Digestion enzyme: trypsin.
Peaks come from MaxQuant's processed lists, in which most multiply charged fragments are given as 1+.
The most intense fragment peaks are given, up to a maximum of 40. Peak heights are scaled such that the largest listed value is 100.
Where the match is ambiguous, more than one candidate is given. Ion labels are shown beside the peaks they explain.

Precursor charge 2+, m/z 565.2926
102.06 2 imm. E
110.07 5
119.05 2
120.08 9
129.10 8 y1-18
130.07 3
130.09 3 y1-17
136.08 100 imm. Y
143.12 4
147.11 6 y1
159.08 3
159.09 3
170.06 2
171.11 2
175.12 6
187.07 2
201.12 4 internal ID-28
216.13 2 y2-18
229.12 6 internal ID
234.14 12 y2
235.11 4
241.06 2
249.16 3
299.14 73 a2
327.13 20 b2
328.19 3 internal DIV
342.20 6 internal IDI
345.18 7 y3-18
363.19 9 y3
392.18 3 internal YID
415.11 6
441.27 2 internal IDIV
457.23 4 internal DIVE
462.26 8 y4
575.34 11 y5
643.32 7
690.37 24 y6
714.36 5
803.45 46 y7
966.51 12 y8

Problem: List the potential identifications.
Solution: YYIDIVESK
Probability correct: 0.99
Close rivals: n/a

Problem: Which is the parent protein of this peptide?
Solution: Ubiquitin fusion degradation protein 1 homolog isoform X1 (LOC104226714, A0A1U7WEH0, Nicotiana sylvestris), residues 166 to 174; number of other genes with the same peptide: 2.

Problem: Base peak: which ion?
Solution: The peak at m/z 136.08 comes from imm. Y, that is, the immonium ion of tyrosine.

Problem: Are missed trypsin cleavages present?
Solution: The peptide contains none.